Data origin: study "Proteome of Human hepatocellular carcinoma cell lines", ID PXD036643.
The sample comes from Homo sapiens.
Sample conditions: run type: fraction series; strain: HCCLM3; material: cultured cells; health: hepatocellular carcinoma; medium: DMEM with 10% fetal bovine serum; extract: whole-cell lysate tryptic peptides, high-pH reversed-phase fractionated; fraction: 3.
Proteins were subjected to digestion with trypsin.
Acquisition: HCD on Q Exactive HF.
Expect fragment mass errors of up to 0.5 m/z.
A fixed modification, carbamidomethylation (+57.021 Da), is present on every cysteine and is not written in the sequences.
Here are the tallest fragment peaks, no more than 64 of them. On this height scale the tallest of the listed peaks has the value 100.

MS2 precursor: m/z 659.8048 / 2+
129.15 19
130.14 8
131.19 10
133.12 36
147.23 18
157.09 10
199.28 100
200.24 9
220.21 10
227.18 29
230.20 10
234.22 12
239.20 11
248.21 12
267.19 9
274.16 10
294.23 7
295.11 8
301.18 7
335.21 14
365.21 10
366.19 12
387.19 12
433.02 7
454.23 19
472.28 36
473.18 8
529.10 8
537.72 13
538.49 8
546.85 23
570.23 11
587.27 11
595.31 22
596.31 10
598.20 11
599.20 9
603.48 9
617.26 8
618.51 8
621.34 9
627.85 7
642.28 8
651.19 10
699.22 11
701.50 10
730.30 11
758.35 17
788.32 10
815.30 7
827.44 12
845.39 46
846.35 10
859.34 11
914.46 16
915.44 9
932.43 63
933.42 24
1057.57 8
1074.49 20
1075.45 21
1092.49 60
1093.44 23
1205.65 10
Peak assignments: 147.23 [y1 +K], 234.22 [y2 +S], 335.21 [y3 +T], 472.28 [y4 +H], 587.27 [y5 +D], 788.32 [y7 +SN], 845.39 [y8 +G], 932.43 [y9 +S], 1092.49 [y10 +C], 546.85 [y10^2], 1205.65 [y11 +L], 603.48 [y11^2], 227.18 [b2 +IL], 387.19 [b3 +C], 129.15 [y1-18], 454.23 [y4-18], 570.23 [y5-17], 914.46 [y9-18], 1074.49 [y10-18], 1075.45 [y10-17], 199.28 [a2], 1057.57 [a10], 473.18 [y4 M+1], 846.35 [y8 M+1], 933.42 [y9 M+1], 1093.44 [y10 M+1]
Putative peptide: ILCSGSNDHTSK 99%
Mods: only the fixed ones; Chemical formula: C52H87N17O21S; Calculated monoisotopic mass: 1317.5983 Da; Explained intensity: 61%; Neutral mass: 1317.595 Da; Specificity: one end was not made by the enzyme